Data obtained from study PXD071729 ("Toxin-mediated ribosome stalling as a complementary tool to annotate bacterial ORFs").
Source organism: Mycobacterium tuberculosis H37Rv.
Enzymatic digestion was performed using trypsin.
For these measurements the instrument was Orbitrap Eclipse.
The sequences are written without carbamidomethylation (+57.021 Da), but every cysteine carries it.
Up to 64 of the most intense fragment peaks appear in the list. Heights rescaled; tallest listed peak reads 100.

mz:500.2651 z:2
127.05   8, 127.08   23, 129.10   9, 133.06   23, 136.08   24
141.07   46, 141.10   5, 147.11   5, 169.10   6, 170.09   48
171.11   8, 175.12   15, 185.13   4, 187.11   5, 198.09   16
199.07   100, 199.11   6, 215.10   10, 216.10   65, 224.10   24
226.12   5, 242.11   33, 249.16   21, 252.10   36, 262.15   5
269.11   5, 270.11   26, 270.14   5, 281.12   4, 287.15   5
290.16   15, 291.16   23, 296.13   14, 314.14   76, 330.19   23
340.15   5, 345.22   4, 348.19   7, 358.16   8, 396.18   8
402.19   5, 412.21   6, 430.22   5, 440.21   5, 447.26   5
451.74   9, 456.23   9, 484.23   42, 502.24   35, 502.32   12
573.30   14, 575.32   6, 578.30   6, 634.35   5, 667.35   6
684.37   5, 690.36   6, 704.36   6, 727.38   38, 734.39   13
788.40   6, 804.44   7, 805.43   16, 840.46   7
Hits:
- DAGVPIANSR 90%
Error: +1.1 ppm | Bond coverage: 3 of 9 | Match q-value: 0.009 | Taxon: Mycobacterium tuberculosis | Precursor neutral mass: 998.516 Da | Order not shown by the fragments: D1-P5, I6-N8
Explained peaks:
y1	175.12
a3	216.10
y2	262.15
b5	440.21